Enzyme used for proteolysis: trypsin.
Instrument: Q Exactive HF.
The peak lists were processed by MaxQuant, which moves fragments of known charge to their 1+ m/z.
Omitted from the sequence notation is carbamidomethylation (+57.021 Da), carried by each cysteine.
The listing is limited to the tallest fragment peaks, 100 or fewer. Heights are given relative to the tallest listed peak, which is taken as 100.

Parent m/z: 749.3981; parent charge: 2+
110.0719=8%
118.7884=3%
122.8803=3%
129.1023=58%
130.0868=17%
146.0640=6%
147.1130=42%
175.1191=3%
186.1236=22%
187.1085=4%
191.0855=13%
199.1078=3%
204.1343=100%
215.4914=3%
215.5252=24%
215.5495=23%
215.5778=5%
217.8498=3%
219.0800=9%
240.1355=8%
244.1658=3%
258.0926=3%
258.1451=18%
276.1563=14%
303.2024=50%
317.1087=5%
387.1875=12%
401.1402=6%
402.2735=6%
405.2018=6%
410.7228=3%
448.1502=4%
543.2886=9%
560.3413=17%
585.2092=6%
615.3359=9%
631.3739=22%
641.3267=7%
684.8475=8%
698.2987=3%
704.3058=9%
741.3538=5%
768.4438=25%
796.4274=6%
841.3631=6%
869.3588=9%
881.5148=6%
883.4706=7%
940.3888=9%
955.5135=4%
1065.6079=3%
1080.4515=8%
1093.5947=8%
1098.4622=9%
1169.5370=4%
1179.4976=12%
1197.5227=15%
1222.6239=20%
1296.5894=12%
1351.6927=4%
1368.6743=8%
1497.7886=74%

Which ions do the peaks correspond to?
129.1023 -> y1-H2O | 130.0868 -> y1-NH3 | 147.1130 -> y1 | 199.1078 -> b2 | 258.1451 -> y2-H2O | 276.1563 -> y2 | 387.1875 -> b4 | 405.2018 -> y3 | 543.2886 -> b5 | 615.3359 -> y5 | 796.4274 -> b8 | 883.4706 -> b9 | 955.5135 -> y9 | 1065.6079 -> a11 | 1093.5947 -> b11 | 1222.6239 -> b12 | 1351.6927 -> b13 | 1497.7886 -> p

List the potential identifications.
PTTSRPGVSPIEEK
Chance of being right: 0.99

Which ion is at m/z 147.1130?
m/z 147.1130 is identified as y1, representing the last residue (K), charge 1+.

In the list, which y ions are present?
y1, y2, y3, y5 and y9.

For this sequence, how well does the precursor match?
Theoretical m/z 749.3990; mass error -1.2 ppm.